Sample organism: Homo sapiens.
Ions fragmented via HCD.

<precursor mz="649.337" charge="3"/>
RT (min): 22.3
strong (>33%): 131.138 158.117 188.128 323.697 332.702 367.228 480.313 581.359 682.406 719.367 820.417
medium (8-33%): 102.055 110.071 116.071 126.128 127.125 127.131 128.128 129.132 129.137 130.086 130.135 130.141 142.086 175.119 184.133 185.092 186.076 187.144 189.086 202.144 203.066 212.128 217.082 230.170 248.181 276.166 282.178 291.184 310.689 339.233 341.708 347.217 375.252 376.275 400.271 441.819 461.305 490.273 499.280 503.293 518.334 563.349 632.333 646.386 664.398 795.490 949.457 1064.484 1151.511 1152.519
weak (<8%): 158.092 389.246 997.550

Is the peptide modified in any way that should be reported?
Modifications to report: none.

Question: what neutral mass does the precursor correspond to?
Subtract 1.00728 from the m/z and multiply the result by 3: 1944.989 Da.

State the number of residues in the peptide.
Residue count: 17.

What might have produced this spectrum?
TKHITTISDETSEQVTR
How sure: very high, 99%

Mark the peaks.
175.119  y1+
276.166  y2+
503.293  y4+
632.333  y5+
719.367  y6+
820.417  y7+
949.457  y8+
1064.484  y9+
1151.511  y10+
158.092  y1-NH3+
102.055  immonium E
110.071  immonium H
1152.519  y10+ isotope